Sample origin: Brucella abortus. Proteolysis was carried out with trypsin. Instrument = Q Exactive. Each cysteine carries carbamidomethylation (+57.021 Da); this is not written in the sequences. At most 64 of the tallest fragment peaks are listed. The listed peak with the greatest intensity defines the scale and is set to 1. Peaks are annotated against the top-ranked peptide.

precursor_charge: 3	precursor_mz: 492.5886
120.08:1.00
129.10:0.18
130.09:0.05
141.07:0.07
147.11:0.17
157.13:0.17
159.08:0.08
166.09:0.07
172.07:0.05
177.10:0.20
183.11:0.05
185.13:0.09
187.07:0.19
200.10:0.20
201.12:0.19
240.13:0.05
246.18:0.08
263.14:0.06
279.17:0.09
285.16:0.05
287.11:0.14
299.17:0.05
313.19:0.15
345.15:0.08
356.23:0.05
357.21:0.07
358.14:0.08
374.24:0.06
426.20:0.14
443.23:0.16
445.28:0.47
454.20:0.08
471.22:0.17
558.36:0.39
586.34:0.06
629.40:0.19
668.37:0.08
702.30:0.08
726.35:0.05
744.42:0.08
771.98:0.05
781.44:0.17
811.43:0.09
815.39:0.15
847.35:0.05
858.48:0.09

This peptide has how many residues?
Residue count: 14.

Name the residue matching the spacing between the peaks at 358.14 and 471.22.
The residue mass of leucine or isoleucine (L/I) is 113.08, which matches the gap of 113.08.

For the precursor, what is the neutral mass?
Taking the proton mass 1.00728 off the m/z and then multiplying by 3 gives 1474.744 Da.

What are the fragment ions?
120.08	imm(F)
129.10	y1-H2O
130.09	y1-NH3
147.11	y1
157.13	int. AL-CO
159.08	a2
172.07	int. GN
185.13	int. AL
187.07	b2
200.10	int. AQ
246.18	y2
285.16	int. GNL
299.17	int. AQV
313.19	int. LAQ
356.23	y3-H2O
357.21	y3-NH3
358.14	b4
374.24	y3
443.23	a5
445.28	y4
454.20	b5-NH3
471.22	b5
558.36	y5
629.40	y6
744.42	y7
847.35	b8
858.48	y8

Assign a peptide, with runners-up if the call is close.
#1 ADGNLFNDALAQVK - almost certain, 99%

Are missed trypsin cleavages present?
The peptide contains none.

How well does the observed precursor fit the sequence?
The mass error is +1.6 ppm, as the calculated m/z is 492.5878.

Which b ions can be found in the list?
b2, b4, b5 and b8.

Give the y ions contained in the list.
y1, y2, y3, y4, y5, y6, y7 and y8.